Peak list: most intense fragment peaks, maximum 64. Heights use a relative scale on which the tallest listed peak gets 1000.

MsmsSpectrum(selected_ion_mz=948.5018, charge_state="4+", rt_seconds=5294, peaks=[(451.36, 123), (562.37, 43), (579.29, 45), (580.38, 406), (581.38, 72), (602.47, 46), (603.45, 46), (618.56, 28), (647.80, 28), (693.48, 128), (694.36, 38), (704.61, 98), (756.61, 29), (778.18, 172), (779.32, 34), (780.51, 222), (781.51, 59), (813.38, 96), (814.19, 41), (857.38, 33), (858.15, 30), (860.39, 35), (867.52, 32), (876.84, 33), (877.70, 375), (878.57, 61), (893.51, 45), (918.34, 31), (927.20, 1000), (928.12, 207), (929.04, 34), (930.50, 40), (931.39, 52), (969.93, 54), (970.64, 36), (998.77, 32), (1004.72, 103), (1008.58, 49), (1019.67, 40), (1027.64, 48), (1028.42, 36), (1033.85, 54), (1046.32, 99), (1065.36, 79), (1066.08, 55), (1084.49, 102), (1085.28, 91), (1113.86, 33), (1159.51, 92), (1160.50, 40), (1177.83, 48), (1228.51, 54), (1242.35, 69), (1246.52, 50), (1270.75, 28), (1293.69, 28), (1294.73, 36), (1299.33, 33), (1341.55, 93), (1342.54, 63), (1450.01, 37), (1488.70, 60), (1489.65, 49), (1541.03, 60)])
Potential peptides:
  (tmtpro)-K(tmtpro)EELGELFAQVPSMGEEGGDADLSIEK(tmtpro) [99%]
PTMs: a TMTpro tag on the N-terminus, a TMTpro tag on K1 and a TMTpro tag on K27; Mass error: -0.6 ppm; Explained intensity: 60%; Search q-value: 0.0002; Protein match: Spectrin beta chain, erythrocytic (SPTB, P11277); Location: 1432-1458; Taxon: Homo sapiens; Observed mass: 3789.978 Da
Assigned peaks:
- 927.20: b11^2
- 580.38: y2
- 877.70: b10^2 or y14^2
- 780.51: y4
- 778.18: b8^2
- 693.48: y3
- 451.36: y1
- 1084.49: b14^2
- 704.61: b7^2
- 813.38: b9^2
- 581.38: y2 iso1
- 1242.35: b17^2
- 781.51: y4 iso1
- 969.93: y16^2
- 1008.58: y6
- 893.51: y5
- 562.37: y2-H2O
- 694.36: y3 iso1
- 1450.01: b22^2
- 1294.73: b6
- 1299.33: b19^2
- 1270.75: b18^2

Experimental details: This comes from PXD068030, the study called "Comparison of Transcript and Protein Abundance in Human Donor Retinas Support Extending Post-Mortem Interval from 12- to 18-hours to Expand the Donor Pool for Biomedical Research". The sample was prepared from Homo sapiens. Sample details: material: retina (macular punch inferior to fovea); mixed in multiplex: post-mortem interval 12 h and 18 h, 7 donors; fraction: high pH fraction 29% acetonitrile. The digesting enzyme was trypsin. MS2 spectra: CID, acquired on Orbitrap Eclipse. MS2 resolution: low (0.5 m/z tolerance).